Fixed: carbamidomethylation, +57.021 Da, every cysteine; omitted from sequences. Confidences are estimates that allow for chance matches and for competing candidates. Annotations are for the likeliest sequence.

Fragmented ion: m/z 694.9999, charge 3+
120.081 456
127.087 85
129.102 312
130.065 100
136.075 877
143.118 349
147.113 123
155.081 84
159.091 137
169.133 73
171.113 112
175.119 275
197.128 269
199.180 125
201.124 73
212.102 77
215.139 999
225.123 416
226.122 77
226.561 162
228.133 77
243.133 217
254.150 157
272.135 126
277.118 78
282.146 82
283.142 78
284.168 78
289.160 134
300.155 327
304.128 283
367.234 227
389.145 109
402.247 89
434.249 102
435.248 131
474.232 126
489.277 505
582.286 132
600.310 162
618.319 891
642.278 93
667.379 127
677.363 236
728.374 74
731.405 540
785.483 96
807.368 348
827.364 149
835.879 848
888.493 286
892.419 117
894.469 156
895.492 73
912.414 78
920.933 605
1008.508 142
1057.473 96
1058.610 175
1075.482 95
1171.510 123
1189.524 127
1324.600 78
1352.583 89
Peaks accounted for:
175.119 → y1 +R
289.160 → y2 +N
402.247 → y3 +I
489.277 → y4 +S
618.319 → y5 +E
731.405 → y6 +I
894.469 → y7 +Y
1008.508 → y8 +N
807.368 → y14^2
835.879 → y15^2 +G
892.419 → y16^2 +I
920.933 → y17^2 +G
243.133 → b2 +EL
300.155 → b3 +G
1075.482 → b11
1189.524 → b12 +N
1352.583 → b13 +Y
272.135 → y2-NH3
600.310 → y5-H2O
827.364 → y15-NH3^2
912.414 → y17-NH3^2
225.123 → b2-H2O
282.146 → b3-H2O
677.363 → b8-H2O
1057.473 → b11-H2O
1171.510 → b12-H2O
215.139 → a2
1324.600 → a13
127.087 → int. GP-CO
143.118 → int. LG-CO
155.081 → int. GP
171.113 → int. LG
201.124 → int. SI
212.102 → int. GPG
228.133 → int. IN
283.142 → int. GPGA
136.075 → Imm-Y
159.091 → Imm-W
Likeliest peptide: ELGIGPGAGWDNYIESINR and a sodium ion in place of a proton (+21.982 Da), position not fixed by the fragments (0.90)
Protein's organism: Fervidobacterium pennivorans

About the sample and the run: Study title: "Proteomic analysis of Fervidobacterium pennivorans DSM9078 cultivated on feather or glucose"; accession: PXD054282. Material from Fervidobacterium pennivorans DSM 9078 was analysed. Sample details: strain: DSM 9078; genome: CP003260. The protease here was trypsin. MS instrument: Orbitrap Exploris 480.